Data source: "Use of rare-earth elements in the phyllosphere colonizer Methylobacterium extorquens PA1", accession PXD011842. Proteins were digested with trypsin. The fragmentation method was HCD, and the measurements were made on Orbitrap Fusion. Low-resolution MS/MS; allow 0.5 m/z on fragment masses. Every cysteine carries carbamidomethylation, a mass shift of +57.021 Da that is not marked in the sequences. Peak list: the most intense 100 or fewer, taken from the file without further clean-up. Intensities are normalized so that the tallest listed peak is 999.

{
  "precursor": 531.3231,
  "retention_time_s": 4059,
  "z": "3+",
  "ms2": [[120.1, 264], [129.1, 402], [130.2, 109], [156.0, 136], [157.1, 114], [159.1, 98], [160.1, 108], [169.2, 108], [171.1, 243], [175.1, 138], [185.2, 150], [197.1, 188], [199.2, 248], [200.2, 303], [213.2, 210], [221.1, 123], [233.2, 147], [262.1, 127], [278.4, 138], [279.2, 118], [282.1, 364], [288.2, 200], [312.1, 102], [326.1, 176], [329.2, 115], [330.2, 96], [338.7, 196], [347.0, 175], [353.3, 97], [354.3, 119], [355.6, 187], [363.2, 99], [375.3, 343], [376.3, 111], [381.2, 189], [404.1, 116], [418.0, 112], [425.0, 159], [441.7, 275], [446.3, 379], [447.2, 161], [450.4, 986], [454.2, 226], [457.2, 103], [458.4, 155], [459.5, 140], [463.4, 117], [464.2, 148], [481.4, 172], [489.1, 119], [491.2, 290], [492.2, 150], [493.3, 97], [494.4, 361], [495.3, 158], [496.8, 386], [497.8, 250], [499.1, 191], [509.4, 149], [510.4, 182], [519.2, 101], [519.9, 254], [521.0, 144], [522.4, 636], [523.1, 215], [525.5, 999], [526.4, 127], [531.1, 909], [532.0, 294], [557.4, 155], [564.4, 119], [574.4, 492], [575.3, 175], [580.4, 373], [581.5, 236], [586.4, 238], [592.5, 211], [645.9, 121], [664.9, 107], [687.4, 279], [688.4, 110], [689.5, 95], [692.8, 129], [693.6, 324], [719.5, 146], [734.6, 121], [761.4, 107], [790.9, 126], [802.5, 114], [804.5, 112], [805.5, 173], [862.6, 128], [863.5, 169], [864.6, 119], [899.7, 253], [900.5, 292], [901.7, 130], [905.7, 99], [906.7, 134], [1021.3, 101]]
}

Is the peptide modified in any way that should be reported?
Nope.

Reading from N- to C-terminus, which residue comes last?
It is arginine (R).

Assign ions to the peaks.
525.5  precursor-H2O^3
450.4  y8^2
574.4  y5
446.3  y4
580.4  b6
375.3  y3
693.6  b7
200.2  b2
687.4  y6
575.3  y5 13C
175.1  y1
262.1  y2
279.2  b3-H2O
802.5  y7
376.3  y3 13C
688.4  y6 13C

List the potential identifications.
AKPALVLPDLQAISR, secure